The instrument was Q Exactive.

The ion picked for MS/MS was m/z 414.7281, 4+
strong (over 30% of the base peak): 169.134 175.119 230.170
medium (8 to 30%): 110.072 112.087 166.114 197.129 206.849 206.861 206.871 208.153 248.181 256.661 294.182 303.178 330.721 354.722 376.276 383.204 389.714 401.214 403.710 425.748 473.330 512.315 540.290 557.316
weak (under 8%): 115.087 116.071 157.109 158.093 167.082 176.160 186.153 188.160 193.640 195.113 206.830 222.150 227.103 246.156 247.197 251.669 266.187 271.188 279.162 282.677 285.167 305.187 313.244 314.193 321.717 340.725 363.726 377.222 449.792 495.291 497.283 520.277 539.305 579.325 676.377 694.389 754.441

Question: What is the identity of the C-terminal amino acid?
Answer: Residue: arginine (R).

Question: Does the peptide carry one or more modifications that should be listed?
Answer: Yes. Modification(s): a TMT 6/10/11-plex tag on the N-terminus and phosphorylation on S3.

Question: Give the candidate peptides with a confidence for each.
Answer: [TMT6plex]-RGS[Phospho]PVPPVPERR
Assignment confidence: 99%

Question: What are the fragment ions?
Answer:
y1	175.119
y2²⁺	166.114
y4	557.316
y4²⁺	279.162
y6²⁺	377.222
y7²⁺	425.748
b1²⁺	193.640
b2²⁺	222.150
b5²⁺	403.710
y1-H2O	157.109
y1-NH3	158.093
y2-NH3	314.193
y4-H2O	539.305
y4-NH3	540.290
b3-H3PO4	512.315
b3-H3PO4²⁺	256.661
b4-H3PO4²⁺	305.187
b5-H3PO4²⁺	354.722
int(PVP)	294.182
int(PER)	383.204
int(PPVPE)	520.277
int(PVPER)	579.325
int(PPVPER)	676.377
R-NH3 immonium	112.087
tag ion	230.170

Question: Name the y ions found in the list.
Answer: y1, y2, y4, y6 and y7.

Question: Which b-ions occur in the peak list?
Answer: b1, b2 and b5.